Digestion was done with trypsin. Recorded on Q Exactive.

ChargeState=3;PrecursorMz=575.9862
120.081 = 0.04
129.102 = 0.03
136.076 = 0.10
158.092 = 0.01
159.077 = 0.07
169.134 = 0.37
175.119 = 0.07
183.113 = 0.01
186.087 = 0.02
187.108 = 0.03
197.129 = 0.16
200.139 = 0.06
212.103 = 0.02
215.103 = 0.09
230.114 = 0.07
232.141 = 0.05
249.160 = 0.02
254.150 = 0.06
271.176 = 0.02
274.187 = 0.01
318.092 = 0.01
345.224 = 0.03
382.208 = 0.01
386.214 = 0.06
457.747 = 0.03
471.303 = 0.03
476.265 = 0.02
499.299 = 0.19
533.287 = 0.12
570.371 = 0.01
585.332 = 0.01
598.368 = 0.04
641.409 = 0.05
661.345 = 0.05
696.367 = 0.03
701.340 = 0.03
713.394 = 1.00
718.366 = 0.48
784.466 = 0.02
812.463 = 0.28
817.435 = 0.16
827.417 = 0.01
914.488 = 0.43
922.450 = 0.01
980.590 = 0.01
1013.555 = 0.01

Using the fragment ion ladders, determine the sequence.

Taking the precursor at m/z 575.9862 with its charge of 3+, we get a neutral mass of 1724.937 Da.

From a start of water plus a proton (19.018), the y ions read from the C-terminal end:
y1 175.119: +156.101 = R
y2 232.141: +57.022 = G
y3 345.224: +113.083 = L/I
y4 476.265: +131.041 = M
y5 533.287: +57.022 = G
y6 661.345: +128.058 = Q
y7 718.366: +57.021 = G
y8 817.435: +99.069 = V
y9 914.488: +97.053 = P
y10 1013.555: +99.067 = V
Going from the last y ion to the whole peptide (MH+): 712.39 = unidentified residues

b ladder, starting at 1.007 for a proton, read from the N-terminus:
b? 386.214: +385.207 = unidentified residues
b? 499.299: +113.085 = L/I
b? 598.368: +99.069 = V
b? 713.394: +115.026 = D
b? 812.463: +99.069 = V

Partial sequence: (385.207 Da)LVDVPVGQGMLGR. L stands for leucine or isoleucine, which have the same mass.

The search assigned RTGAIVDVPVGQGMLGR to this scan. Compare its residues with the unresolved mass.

Gap 385.207 -> RTGA (385.207)
The whole peptide comes to 1724.936 Da, against 1724.937 measured.

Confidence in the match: 99%
Fragment ions:
- 175.119: y1
- 232.141: y2
- 345.224: y3
- 476.265: y4
- 533.287: y5
- 661.345: y6
- 718.366: y7
- 817.435: y8
- 914.488: y9
- 457.747: y9(2+)
- 1013.555: y10
- 158.092: b3(2+)
- 386.214: b4
- 499.299: b5
- 598.368: b6
- 713.394: b7
- 812.463: b8
- 701.340: y7-NH3
- 696.367: b7-NH3
- 471.303: a5
- 570.371: a6
- 784.466: a8
- 159.077: int. TG
- 169.134: int. VP-CO
- 186.087: int. GQ
- 187.108: int. VD-CO
- 197.129: int. VP
- 212.103: int. TGA-H2O
- 215.103: int. VD
- 230.114: int. TGA
- 254.150: int. PVG
- 382.208: int. PVGQ